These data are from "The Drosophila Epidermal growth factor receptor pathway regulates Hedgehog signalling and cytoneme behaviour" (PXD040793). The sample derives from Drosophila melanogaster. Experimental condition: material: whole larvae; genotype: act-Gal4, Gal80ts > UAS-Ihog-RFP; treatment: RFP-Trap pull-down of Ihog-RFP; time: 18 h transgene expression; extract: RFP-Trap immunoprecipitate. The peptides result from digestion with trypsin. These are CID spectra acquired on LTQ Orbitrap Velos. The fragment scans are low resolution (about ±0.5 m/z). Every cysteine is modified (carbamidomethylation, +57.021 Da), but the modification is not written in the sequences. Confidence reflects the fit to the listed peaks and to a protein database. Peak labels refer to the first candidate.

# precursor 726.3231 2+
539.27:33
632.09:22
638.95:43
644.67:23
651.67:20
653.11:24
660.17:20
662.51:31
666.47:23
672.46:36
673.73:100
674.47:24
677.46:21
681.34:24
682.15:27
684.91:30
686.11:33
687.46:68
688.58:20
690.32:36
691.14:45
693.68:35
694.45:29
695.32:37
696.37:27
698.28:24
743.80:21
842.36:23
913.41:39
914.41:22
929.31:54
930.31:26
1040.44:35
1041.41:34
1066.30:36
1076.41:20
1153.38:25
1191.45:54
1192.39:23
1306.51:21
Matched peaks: 539.27: y4; 842.36: y7; 929.31: y8; 1066.30: y9; 1153.38: y10; 662.51: y12(2+); 691.14: y13(2+); 913.41: b10; 1076.41: b11; 1191.45: b12; 1306.51: y12-NH3; 914.41: b10 isotope; 930.31: y8 isotope; 1192.39: b12 isotope
Leading candidate: AGGLSHSTSDYDNK
Confidence: 0.99
Molecular formula: C59H90N18O25
Calculated mass: 1450.6325 Da
Error: -0.6 ppm
Neutral mass: 1450.632 Da
Order not shown by the fragments: G3-L4, T8-D10, N13-K14